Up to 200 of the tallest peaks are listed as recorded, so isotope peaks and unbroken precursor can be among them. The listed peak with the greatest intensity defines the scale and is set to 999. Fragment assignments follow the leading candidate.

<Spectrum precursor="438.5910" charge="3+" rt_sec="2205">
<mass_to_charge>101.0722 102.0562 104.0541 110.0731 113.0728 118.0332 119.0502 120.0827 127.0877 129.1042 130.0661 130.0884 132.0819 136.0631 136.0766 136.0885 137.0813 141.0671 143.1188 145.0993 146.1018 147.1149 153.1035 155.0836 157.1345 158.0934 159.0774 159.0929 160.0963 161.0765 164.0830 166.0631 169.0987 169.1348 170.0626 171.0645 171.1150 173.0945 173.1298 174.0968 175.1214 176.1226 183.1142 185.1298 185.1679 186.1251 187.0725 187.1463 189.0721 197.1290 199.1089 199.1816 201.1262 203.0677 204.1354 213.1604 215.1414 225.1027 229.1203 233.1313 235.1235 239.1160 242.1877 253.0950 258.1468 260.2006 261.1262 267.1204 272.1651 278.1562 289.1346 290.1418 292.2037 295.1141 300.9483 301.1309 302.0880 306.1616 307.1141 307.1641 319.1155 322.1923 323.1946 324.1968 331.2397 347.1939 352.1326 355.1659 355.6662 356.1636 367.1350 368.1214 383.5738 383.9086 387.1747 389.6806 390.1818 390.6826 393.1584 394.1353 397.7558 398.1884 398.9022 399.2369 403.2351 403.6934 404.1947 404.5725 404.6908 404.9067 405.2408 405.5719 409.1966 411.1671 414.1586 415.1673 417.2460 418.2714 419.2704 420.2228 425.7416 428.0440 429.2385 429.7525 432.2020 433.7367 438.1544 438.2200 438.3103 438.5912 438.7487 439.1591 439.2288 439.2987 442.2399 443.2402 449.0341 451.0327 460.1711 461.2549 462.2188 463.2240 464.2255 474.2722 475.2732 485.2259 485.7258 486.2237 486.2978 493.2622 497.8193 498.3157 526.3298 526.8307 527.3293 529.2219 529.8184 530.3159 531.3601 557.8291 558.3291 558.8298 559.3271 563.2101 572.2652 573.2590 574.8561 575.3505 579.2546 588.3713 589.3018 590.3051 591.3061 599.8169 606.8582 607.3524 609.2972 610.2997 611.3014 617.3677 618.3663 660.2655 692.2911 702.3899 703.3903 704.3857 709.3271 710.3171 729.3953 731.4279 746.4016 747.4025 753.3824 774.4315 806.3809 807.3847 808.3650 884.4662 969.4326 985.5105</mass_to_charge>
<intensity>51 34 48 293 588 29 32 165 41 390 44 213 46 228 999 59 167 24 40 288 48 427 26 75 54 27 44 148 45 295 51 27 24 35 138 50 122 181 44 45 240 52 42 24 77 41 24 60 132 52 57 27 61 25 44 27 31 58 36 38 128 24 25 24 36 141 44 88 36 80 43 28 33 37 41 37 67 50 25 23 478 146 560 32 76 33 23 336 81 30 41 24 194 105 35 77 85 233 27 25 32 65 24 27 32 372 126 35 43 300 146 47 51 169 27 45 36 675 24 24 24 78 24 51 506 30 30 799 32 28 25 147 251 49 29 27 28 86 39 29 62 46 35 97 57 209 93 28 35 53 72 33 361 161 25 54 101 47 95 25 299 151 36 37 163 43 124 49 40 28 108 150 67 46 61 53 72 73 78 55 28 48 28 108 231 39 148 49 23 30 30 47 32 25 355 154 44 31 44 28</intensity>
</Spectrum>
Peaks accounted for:
y1 +R 175.1214
y7++ 429.7525
y8++ +I 486.2978
y9++ +S 529.8184
y10++ +G 558.3291
y11++ +P 606.8582
y11+++ 404.9067
b2 +TP 199.1089
y1-NH3 158.0934
y7-CH4SO++ 397.7558
y9-CH4SO++ 497.8193
y10-CH4SO++ 526.3298
y11-CH4SO++ 574.8561
a2 171.1150
parent+++ 438.5912
imm(M) 104.0541
y1 M+1 176.1226
y11+++ M+1 405.2408
y11+++ M+2 405.5719
y10-CH4SO++ M+1 526.8307
y10-CH4SO++ M+2 527.3293
y9++ M+1 530.3159
y10++ M+1 558.8298
y10++ M+2 559.3271
Proposed sequence: TPGSIVAIRPM(+15.99)R
Chance of being right: 90%
Theoretical neutral mass: 1312.7285 Da; Matched intensity: 13%; Cleavages seen: 6 of 11; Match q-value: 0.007; From protein: Cell shape-determining protein MreB (mbl, A0A1D2JY36); Residues: 54-65; Precursor neutral mass: 1312.751 Da; Stretches of unproven order: V6-M11

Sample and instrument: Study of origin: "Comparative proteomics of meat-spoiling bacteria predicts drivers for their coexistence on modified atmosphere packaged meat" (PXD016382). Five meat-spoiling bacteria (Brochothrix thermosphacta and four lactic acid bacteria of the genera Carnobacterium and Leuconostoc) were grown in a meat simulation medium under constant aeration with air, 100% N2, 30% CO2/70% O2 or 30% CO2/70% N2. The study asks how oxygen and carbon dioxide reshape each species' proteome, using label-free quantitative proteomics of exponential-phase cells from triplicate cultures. Recorded for this sample: material: bacterial cells; medium: meat simulation medium; time: exponential growth phase. Proteins were subjected to digestion with trypsin. Data were collected with HCD fragmentation on Q Exactive HF-X.